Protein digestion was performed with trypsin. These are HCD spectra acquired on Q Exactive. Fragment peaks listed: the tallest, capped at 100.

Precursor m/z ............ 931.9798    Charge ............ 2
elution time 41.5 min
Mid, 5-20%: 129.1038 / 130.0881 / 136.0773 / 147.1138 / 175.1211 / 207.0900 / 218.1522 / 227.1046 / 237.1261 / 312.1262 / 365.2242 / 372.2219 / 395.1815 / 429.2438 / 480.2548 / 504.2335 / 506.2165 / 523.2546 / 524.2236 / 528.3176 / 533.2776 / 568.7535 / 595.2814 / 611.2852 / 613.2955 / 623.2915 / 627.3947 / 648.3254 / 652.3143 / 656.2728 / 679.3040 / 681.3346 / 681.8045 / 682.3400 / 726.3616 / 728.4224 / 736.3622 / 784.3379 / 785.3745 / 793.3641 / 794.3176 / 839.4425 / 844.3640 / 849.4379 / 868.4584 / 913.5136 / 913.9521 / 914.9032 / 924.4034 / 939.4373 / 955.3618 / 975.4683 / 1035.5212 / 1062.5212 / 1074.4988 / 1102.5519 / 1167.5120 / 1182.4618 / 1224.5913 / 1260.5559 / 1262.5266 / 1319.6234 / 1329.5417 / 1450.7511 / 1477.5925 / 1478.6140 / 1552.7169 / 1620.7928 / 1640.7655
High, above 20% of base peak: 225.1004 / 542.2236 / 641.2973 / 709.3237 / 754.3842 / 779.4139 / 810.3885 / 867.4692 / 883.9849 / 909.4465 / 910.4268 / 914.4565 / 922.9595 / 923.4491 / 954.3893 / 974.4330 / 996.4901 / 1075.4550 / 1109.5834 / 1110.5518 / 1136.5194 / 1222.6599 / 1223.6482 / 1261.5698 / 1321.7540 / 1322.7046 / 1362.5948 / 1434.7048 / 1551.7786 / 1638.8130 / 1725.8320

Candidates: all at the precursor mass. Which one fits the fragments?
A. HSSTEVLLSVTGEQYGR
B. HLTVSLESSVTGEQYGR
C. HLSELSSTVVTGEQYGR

Choice A, HSSTEVLLSVTGEQYGR. b and y ions that find a matching peak: 18 for A, 9 for B and 8 for C.

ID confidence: 99%
Peak labels: 225.1004 [b2], 1222.6599 [y11], 996.4901 [y9], 1109.5834 [y10], 922.9595 [precursor-H2O 2+], 1638.8130 [y15], 923.4491 [precursor-NH3 2+], 810.3885 [y7], 641.2973 [b6], 754.3842 [b7], 867.4692 [b8], 1725.8320 [y16], 909.4465 [y8], 542.2236 [b5], 1551.7786 [y14], 709.3237 [y6], 136.0773 [immonium Y], 1450.7511 [y13], 175.1211 [y1], 726.3616 [b14-NH3 2+], 613.2955 [a6], 524.2236 [b5-H2O], 1620.7928 [y15-H2O], 849.4379 [b8-H2O], 623.2915 [b6-H2O], 736.3622 [b7-H2O], 523.2546 [y4], 793.3641 [y7-NH3], 207.0900 [b2-H2O], 652.3143 [y5], 312.1262 [b3]